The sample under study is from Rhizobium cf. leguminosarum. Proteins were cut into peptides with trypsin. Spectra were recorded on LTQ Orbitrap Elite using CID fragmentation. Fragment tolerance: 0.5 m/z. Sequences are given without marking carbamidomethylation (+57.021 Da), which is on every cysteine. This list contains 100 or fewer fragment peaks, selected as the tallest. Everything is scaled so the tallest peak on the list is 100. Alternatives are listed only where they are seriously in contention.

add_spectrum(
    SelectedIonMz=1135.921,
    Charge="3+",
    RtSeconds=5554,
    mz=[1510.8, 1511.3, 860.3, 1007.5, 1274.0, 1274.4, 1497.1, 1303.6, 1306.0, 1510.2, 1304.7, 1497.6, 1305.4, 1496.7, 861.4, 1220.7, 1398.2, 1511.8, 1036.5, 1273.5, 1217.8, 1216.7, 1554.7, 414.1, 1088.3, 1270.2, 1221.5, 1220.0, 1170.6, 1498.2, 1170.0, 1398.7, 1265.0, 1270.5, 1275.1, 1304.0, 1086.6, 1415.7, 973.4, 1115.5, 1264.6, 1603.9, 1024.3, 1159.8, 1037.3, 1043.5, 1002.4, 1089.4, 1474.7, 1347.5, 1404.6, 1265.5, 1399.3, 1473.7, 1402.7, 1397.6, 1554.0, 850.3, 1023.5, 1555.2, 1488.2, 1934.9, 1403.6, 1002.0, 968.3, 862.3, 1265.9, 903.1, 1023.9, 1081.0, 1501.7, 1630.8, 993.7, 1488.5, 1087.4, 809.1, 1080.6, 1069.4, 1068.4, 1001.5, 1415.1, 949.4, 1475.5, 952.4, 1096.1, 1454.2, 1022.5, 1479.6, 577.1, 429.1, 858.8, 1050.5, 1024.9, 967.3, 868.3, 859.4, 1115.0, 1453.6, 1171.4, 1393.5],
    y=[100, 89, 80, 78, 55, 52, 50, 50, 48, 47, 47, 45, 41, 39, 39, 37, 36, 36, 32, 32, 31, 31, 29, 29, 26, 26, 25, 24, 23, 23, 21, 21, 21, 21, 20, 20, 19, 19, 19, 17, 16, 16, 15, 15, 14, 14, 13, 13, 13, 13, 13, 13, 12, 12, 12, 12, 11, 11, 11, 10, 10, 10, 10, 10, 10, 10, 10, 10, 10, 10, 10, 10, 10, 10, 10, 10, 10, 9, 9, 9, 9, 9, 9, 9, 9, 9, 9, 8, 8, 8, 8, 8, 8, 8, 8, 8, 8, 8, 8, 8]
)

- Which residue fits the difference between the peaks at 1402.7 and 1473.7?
  The spacing comes out at 71.0. That corresponds to alanine (A), residue mass 71.0.

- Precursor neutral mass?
  First m/z − 1.00728, then × 3: 3404.741 Da.

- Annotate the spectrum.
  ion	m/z
y4+	414.1
y5+	577.1
y7+	860.3
y8+	973.4
y9+	1088.3
y11+	1216.7
y12+	1303.6
y13+	1402.7
y14+	1473.7
y22++	1170.0
y23++	1220.0
y27++	1397.6
y29++	1510.2
y29+++	1007.5
y30++	1554.0
y31+++	1069.4
b9+	868.3
b11+	1068.4
b20++	1002.4
b26++	1274.0
b28++	1415.1
b29++	1497.1
y28-NH3++	1453.6
b9-H2O+	850.3
b10-H2O+	949.4
b11-H2O+	1050.5
b20-H2O++	993.7
b22-H2O++	1086.6
b23-H2O++	1115.0
b26-H2O++	1264.6
y19++ or y30+++	1036.5
b24++ or y10+	1159.8
y7+ iso1	861.4
y9+ iso1	1089.4
y13+ iso1	1403.6
y14+ iso1	1474.7

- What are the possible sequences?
  VTVSPQGQAVTGPLHPYAEAVSGADIPWYPGLK
Conf.: 98%
Other possibilities: -

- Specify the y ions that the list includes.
  y4, y5, y7, y8, y9, y11, y12, y13, y14, y22, y23, y27, y29, y30 and y31.